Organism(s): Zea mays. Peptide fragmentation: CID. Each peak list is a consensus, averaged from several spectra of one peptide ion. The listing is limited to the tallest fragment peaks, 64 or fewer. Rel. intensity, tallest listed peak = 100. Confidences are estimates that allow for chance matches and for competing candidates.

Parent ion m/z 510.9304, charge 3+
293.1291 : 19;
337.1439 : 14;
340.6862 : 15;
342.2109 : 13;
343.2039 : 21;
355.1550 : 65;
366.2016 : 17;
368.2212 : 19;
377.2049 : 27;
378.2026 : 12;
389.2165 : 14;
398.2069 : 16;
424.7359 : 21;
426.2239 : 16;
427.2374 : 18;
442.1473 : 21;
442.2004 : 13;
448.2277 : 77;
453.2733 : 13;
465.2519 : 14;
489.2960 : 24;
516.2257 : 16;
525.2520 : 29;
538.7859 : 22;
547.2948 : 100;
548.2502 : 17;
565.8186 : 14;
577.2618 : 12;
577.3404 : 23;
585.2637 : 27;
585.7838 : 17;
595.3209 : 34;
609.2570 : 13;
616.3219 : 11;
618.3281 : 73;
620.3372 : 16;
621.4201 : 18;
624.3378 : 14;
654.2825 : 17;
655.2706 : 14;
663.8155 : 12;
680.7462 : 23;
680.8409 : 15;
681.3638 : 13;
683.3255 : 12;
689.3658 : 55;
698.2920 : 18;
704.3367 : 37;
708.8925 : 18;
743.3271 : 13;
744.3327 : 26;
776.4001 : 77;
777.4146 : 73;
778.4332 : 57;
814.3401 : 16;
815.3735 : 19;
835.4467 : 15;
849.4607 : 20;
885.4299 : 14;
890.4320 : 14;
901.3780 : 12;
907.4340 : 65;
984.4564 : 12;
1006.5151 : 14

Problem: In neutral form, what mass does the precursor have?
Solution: Result 1529.769 Da; calc: (m/z − 1.00728) × 3.

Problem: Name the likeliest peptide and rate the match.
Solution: AVPEQVMSAAVAAMR
Estimated confidence: 0.99

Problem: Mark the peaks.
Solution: 337.1439 is int(PEQ-H2O); 355.1550 is int(PEQ); 377.2049 is y3; 378.2026 is y3 isotope; 448.2277 is y4; 525.2520 is b5; 547.2948 is y5; 585.2637 is int(PEQVM); 618.3281 is y6; 624.3378 is b6; 680.8409 is y13^2; 689.3658 is y7; 776.4001 is y8; 777.4146 is y8 isotope; 890.4320 is y9-NH3; 907.4340 is y9; 984.4564 is b10; 1006.5151 is y10

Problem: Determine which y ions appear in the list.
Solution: y3, y4, y5, y6, y7, y8, y9, y10 and y13.

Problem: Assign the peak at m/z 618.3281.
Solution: The signal at m/z 618.3281 corresponds to y6, namely the last 6 residues (AVAAMR), charge 1+.

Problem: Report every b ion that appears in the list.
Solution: b5, b6 and b10.